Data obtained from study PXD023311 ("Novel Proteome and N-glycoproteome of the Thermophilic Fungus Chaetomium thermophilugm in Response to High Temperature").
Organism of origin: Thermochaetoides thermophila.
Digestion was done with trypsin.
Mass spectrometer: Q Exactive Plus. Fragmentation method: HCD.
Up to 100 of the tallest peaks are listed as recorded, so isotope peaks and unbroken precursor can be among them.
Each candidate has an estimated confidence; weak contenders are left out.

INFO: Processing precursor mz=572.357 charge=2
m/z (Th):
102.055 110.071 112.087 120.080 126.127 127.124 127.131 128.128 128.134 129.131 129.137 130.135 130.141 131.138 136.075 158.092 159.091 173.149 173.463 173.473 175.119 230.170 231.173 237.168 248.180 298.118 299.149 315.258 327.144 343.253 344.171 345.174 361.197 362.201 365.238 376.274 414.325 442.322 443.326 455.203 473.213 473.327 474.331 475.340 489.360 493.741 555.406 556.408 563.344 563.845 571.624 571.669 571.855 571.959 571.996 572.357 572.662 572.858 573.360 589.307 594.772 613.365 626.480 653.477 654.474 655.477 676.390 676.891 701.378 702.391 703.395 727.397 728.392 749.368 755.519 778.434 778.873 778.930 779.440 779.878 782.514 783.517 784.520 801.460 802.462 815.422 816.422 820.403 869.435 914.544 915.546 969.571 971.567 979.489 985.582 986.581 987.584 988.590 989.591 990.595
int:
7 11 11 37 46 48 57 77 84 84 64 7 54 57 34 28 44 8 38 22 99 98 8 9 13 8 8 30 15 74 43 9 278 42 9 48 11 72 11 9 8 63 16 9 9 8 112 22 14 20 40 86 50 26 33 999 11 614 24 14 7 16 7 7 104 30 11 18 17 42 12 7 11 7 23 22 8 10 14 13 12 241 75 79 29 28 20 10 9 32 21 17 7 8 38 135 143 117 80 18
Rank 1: [TMT6plex]-LVLVEWR (confidence 99%)
Calculated monoisotopic mass: 1142.7015 Da; Matched intensity: 72%; Bonds covered: 6 of 6; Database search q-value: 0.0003; Species: Chaetomium thermophilum; Residues whose order the peaks leave open: none
Labelled peaks: 572.357 -> p++ | 572.858 -> p++ isotope | 361.197 -> y2 | 783.517 -> b5 | 555.406 -> b3 | 654.474 -> b4 | 175.119 -> y1 | 230.170 -> tag ion | 128.134 -> reporter ion | 129.131 -> reporter ion | 801.460 -> y6 | 128.128 -> reporter ion | 784.520 -> b5 isotope | 343.253 -> b1 | 442.322 -> b2 | 129.137 -> reporter ion | 131.138 -> reporter ion | 127.131 -> reporter ion | 130.141 -> reporter ion | 127.124 -> reporter ion | 126.127 -> reporter ion | 159.091 -> W immonium | 344.171 -> y2-NH3 | 362.201 -> y2 isotope | 702.391 -> y5 | 655.477 -> b4 isotope | 315.258 -> a1 | 802.462 -> y6 isotope | 158.092 -> y1-NH3 | 573.360 -> p++ 2nd isotope | 755.519 -> a5 | 556.408 -> b3 isotope | 563.845 -> p-NH3++ | 589.307 -> y4 | 703.395 -> y5 isotope | 443.326 -> b2 isotope | 112.087 -> R-NH3 immonium | 414.325 -> a2 | 345.174 -> y2-NH3 isotope | 231.173 -> tag ion isotope | 473.213 -> y3-NH3 | 626.480 -> a4 | 102.055 -> E immonium | 130.135 -> reporter ion